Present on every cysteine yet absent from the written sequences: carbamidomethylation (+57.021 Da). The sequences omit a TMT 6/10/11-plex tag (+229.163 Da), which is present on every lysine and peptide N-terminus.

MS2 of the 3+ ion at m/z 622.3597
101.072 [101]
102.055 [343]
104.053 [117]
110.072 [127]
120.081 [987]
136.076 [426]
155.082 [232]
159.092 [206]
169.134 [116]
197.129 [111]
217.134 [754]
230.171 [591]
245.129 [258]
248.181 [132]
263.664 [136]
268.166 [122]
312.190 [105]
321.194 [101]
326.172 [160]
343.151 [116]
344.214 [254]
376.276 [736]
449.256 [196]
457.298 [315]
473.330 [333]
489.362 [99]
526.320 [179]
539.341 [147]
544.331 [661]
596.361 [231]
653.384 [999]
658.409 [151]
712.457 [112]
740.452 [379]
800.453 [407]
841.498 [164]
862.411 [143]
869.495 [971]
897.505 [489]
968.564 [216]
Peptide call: NISPVEVPFGGYK [confident]
Modifications: only the fixed ones
Explained intensity: 82%
Bond coverage: 11 of 12
Measured neutral mass: 1864.057 Da
Order not fixed by the main ion series: P4-V5
Assigned peaks: 653.384 y(4), 120.081 imm. F, 869.495 b(6), 217.134 int. PF-28, 376.276 y(1), 544.331 b(3), 230.171 whole tag, 897.505 y(6), 136.076 imm. Y, 800.453 y(5), 740.452 b(5), 102.055 imm. E, 457.298 b(2), 245.129 int. PF, 344.214 b(1), 596.361 y(3), 968.564 b(7), 449.256 y(6)^2+, 526.320 b(3)-18, 841.498 a(6), 326.172 int. PVE, 539.341 y(2), 169.134 int. PV-28, 712.457 a(5), 197.129 int. PV

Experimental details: Source organism: Oreochromis niloticus niloticus. Tissue lysis in urea/SDS, reduction, alkylation, trypsin digestion, TMT labelling, pooling, high-pH reversed-phase fractionation, then nanoLC C18 with Q Exactive MS/MS (m/z 350-1300). Sample conditions: fraction: 5. The digestion used trypsin. Acquisition: HCD on Q Exactive.